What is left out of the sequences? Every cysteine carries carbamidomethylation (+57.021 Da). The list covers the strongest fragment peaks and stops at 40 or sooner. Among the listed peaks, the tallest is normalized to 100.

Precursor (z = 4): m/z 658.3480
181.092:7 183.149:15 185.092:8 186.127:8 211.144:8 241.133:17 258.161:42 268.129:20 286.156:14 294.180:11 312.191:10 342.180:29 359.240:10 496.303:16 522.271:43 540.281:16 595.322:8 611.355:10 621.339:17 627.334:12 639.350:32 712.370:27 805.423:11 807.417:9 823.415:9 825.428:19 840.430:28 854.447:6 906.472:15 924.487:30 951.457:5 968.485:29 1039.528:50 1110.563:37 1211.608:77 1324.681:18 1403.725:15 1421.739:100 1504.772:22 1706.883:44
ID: WVPPFPTVPSTPLTAAQQSEHALR
Reliability: very high, 99%
Other possibilities: n/a
PTMs: none
Molecular formula: C121H184N32O34
Monoisotopic mass: 2629.3653 Da
Error: -0.9 ppm
Share of listed intensity explained: 85%
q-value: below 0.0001
Neutral mass: 2629.363 Da
What each peak is:
  183.149 int PL-CO
  185.092 int PS
  211.144 int PL
  258.161 a2
  286.156 b2
  294.180 int VPP
  312.191 int TPL
  342.180 int PPF
  359.240 y3
  496.303 y4
  540.281 int PPFPT
  627.334 b5
  639.350 int PPFPTV
  712.370 y6
  805.423 y15++
  807.417 b7-H2O
  823.415 y7-NH3
  825.428 b7
  840.430 y7
  906.472 b8-H2O
  924.487 b8
  951.457 y8-NH3
  968.485 y8
  1039.528 y9
  1110.563 y10
  1211.608 y11
  1324.681 y12
  1403.725 y13-H2O
  1421.739 y13
  1504.772 y14-H2O
  1706.883 y16

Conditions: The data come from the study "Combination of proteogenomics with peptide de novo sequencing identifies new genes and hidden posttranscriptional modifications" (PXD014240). Taxonomy: Sordaria macrospora. Sample conditions: strain: R19027 (wild type); genotype: wild type; genome: PRJNA391581; material: mycelium; time: 7 days; medium: BMM liquid medium; method: trypsin digestion, pH 8. The digesting enzyme was trypsin.